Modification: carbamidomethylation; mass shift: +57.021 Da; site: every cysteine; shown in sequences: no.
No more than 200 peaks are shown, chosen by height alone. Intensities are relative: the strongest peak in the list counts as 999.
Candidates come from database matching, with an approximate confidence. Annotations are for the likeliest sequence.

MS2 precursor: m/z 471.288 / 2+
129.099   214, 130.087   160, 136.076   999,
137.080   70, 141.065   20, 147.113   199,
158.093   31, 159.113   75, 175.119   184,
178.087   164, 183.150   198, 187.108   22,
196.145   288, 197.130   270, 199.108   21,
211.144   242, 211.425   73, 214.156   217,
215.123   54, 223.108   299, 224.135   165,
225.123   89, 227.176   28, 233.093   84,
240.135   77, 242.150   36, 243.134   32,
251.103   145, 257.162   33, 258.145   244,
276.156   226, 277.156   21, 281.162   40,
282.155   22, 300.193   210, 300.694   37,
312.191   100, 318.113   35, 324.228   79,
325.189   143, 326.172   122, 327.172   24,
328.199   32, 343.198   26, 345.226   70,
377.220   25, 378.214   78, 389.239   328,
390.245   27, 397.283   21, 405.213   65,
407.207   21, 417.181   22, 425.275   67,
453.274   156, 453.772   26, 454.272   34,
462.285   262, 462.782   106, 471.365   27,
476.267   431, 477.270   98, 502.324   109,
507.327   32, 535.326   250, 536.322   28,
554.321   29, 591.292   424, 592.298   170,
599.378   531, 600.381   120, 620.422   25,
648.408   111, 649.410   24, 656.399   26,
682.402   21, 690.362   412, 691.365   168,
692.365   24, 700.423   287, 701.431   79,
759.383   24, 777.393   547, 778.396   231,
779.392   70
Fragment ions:
y1: 147.113
y2: 276.156
y3: 389.239
y4: 502.324
y5: 599.378
y5^2: 300.193
y6: 700.423
b2: 242.150
b3: 343.198
y1-17: 130.087
y2-18: 258.145
b2-17: 225.123
b3-18: 325.189
b3-17: 326.172
b5-18: 535.326
b6-18: 648.408
a2: 214.156
parent-18^2: 462.285
int. LTP: 312.191
int. PII: 324.228
int. LTPI: 425.275
int. PIIE: 453.274
y5^2 M+1: 300.694
b3-17 M+1: 327.172
y3 M+1: 390.245
parent-18^2 M+1: 462.782
y5 M+1: 600.381
b6-18 M+1: 649.410
y6 M+1: 701.431
Call: QLTPIIEK
Confidence: 0.99
Monoisotopic mass: 940.5593 Da | Backbone bonds with an ion: 6 of 7 | Source protein: Thioredoxin (trx-2, Q579B4) | Location: 78-85 | Protein's organism: Brucella abortus | Order not shown by the fragments: Q1-L2
Probable co-eluting peptide: YSVDMAVR/2 at m/z 470.73, with y1 175.119, b2 251.103, y3 345.226, y4 476.267, y5 591.292, y6 690.362, y7 777.393

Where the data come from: In terms of species, the sample is from Brucella abortus. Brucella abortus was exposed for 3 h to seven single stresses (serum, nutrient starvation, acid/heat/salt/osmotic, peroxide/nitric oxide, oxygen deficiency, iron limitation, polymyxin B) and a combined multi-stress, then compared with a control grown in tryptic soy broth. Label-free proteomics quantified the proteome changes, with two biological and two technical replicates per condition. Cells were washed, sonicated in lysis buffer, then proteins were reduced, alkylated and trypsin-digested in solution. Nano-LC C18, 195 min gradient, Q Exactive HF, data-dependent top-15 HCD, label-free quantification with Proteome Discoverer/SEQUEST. Sample details: strain: 104-M; material: cells. The protease used was trypsin.